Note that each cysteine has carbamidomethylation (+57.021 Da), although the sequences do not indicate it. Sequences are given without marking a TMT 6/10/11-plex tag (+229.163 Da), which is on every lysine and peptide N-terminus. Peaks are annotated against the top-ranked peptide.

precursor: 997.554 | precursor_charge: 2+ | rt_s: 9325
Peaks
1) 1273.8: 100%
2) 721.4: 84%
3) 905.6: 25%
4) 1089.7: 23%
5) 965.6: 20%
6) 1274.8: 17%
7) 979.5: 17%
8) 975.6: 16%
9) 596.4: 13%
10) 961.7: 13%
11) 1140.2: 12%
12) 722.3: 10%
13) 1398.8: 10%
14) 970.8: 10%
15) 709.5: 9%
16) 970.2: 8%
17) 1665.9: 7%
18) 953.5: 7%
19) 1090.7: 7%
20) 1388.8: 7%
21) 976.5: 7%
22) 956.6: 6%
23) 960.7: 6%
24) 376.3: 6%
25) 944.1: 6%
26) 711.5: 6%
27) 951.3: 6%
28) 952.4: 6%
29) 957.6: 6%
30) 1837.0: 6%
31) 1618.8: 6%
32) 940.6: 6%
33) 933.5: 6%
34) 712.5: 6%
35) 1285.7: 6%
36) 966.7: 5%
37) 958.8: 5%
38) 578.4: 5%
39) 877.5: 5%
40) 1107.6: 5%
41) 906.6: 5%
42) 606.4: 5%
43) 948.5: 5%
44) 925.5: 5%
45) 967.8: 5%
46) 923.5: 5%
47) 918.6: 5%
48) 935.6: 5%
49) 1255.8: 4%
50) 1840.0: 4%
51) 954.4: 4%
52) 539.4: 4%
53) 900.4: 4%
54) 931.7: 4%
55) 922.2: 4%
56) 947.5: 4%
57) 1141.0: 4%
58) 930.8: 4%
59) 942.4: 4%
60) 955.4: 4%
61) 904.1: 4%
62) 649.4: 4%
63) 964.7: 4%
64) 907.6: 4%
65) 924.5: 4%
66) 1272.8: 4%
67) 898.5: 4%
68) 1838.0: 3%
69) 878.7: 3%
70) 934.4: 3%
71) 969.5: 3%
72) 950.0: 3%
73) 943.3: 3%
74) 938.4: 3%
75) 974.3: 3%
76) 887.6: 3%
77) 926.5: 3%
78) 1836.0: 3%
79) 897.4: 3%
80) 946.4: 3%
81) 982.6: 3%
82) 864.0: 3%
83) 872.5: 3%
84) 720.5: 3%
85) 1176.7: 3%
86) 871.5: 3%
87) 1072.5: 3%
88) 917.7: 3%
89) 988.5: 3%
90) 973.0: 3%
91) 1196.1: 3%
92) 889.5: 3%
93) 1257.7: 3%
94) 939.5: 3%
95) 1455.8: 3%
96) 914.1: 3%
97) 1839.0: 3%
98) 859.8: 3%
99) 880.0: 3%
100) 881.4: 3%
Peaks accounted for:
y1 +K: 376.3
y2 +Y: 539.4
y3 +G: 596.4
y4 +L: 709.5
y8: 1089.7
y9 +S: 1176.7
y10 +P: 1273.8
y11 +D: 1388.8
y13 +SW[+3.9949]: 1665.9
b3 +VSW[+3.9949]: 606.4
b4 +D: 721.4
b10: 1285.7
b11 +L: 1398.8
b12 +G: 1455.8
b13 +Y: 1618.8
y7-NH3: 975.6
y10-H2O: 1255.8
a6: 877.5
a10: 1257.7
y6 or b6: 905.6
b4 isotope: 722.3
y7-NH3 isotope: 976.5
y8 isotope: 1090.7
y10 isotope: 1274.8
Peptide: VSW[+3.9949]DPSPSPVLGYK - 85% or something else - 15%
Monoisotopic mass: 1993.0926 Da; Intensity explained: 51%; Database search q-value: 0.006; Protein: Collagen alpha-1(XII) chain (Col12a1, Q60847); Order not fixed by the main ion series: S2-W3, P7-V10

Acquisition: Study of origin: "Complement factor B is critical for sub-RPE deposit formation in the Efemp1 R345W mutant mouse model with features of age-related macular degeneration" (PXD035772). The sample derives from Mus musculus. The protease here was trypsin. Spectra from Orbitrap Fusion Lumos, fragmentation method CID. Fragment m/z values are accurate only to about 0.5.